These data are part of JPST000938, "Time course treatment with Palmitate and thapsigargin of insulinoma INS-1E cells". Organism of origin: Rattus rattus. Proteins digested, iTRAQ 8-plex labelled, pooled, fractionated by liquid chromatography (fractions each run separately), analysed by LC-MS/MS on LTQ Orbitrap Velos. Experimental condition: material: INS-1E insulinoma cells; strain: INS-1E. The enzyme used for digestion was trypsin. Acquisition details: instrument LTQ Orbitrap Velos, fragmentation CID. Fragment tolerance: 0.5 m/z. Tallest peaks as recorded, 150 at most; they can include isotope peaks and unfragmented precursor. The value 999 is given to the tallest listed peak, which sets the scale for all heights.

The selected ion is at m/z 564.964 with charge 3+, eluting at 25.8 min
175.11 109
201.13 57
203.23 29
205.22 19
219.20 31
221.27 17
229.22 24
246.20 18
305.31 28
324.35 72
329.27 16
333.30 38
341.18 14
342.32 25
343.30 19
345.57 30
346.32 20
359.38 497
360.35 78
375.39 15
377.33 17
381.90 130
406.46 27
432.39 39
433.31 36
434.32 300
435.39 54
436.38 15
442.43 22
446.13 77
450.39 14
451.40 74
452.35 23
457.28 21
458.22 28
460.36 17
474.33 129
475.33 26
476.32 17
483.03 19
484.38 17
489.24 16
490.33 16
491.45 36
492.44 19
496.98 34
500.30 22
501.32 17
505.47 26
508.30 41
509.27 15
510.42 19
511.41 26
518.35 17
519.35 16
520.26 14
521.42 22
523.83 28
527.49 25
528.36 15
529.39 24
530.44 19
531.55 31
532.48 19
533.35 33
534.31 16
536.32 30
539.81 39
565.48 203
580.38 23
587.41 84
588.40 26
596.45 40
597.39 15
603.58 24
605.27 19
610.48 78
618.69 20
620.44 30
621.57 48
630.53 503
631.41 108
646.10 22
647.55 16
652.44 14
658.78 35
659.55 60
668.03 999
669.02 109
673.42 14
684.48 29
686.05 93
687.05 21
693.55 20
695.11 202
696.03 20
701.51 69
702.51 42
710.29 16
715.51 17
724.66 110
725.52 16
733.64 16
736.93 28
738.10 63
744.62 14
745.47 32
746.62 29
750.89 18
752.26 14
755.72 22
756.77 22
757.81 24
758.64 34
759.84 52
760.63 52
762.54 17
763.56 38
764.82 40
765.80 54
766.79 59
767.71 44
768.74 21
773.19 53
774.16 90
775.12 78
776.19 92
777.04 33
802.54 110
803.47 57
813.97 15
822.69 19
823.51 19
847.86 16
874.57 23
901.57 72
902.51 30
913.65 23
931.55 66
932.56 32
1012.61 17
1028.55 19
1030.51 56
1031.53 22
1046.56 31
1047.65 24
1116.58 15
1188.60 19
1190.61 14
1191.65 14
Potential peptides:
1. (itraq8)-EGRDETNLDLAR (confidence 99%)
Chemical formula: C62[13C]7H117N22[15N]O26
Calculated monoisotopic mass: 1691.8745 Da
Precursor neutral mass: 1691.870 Da
Residues whose order the peaks leave open: G2-R3
Peaks accounted for: 175.11 -> y1; 359.38 -> y3; 360.35 -> y3 13C; 381.90 -> b4(2+); 434.32 -> b1; 435.39 -> b1 13C; 474.33 -> y4; 475.33 -> y4 13C; 523.83 -> y9(2+); 587.41 -> y5; 588.40 -> y5 13C; 630.53 -> y11(2+); 668.03 -> b9(2+); 701.51 -> y6; 724.66 -> b10(2+); 745.47 -> b4-17; 802.54 -> y7; 803.47 -> y7 13C; 931.55 -> y8; 932.56 -> y8 13C; 1046.56 -> y9; 1047.65 -> y9 13C